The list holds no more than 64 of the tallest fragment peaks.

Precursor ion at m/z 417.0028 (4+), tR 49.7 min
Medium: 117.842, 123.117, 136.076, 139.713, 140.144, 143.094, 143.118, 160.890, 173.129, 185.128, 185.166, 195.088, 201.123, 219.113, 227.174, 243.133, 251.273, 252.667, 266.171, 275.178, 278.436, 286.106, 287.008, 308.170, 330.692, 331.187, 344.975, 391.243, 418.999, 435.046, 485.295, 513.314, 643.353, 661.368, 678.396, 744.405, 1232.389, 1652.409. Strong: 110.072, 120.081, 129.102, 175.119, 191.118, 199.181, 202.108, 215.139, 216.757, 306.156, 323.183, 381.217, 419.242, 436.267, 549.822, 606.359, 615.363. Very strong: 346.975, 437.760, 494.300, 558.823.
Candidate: KGHILELLTEVTRR (99%)
Formula: C73H129N23O21 | Theoretical neutral mass: 1663.9733 Da | Matched intensity: 65% | Bond coverage: 9 of 13 | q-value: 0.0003 | Source protein: Caspase-14 (CASP14, P31944) | Species: Homo sapiens | Measured neutral mass: 1663.982 Da | Stretches of unproven order: K1-H3, V11-R13
Identified fragments:
110.072	imm H
173.129	VT-CO internal
175.119	y1
195.088	GH internal
199.181	IL-CO internal
201.123	VT internal
215.139	LT internal
227.174	IL internal
243.133	LE internal
266.171	y4++
275.178	b5++
306.156	b3-NH3
308.170	GHI internal
323.183	b3
330.692	y5++
331.187	b6-NH3++
381.217	y6++
419.242	b4-NH3
436.267	b4
437.760	y7++
485.295	y8-H2O++
494.300	y8++
549.822	y9-H2O++
558.823	y9++
606.359	y10-H2O++
615.363	y10++
643.353	y5-NH3
661.368	b6-NH3
678.396	b6
744.405	y6-NH3

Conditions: The sample under study is from Homo sapiens. Proteins were digested with trypsin. The instrument was Q Exactive, and the fragmentation method was HCD.